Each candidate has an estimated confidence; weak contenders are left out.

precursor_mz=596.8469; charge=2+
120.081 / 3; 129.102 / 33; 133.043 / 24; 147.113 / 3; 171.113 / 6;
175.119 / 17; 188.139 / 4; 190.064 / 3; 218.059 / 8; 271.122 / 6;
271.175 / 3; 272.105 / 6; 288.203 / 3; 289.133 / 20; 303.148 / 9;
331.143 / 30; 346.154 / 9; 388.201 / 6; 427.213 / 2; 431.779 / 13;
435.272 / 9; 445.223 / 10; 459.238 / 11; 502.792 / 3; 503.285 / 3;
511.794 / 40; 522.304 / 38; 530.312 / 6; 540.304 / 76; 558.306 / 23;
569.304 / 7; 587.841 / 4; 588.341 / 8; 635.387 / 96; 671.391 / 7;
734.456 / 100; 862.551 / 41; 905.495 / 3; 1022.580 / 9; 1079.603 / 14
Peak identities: 120.081 [imm F], 133.043 [imm C(cam)], 171.113 [b2], 175.119 [y1], 190.064 [GC(+57.02)-CO internal], 218.059 [GC(+57.02) internal], 271.175 [y2-NH3], 288.203 [y2], 289.133 [C(+57.02)K internal], 303.148 [a3], 331.143 [b3], 346.154 [GC(+57.02)K internal], 388.201 [C(+57.02)KV internal], 431.779 [y7^2], 435.272 [y3], 445.223 [GC(+57.02)KV internal], 459.238 [b4], 502.792 [y8-H2O^2], 503.285 [y8-NH3^2], 511.794 [y8^2], 522.304 [y4], 530.312 [a5], 540.304 [y9^2], 558.306 [b5], 587.841 [p-H2O^2], 635.387 [y5], 671.391 [b6], 734.456 [y6], 862.551 [y7], 905.495 [b8], 1022.580 [y8], 1079.603 [y9]
Possible sequences:
- IGC(+57.02)KVLSFIR (0.99)
Calculated mass: 1191.6798 Da; Error: -0.5 ppm; Bond coverage: 9 of 9; Order not shown by the fragments: none

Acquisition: Recorded for this sample: run type: standard. Note that fragmentation was by HCD. Origin: chemical peptide synthesis.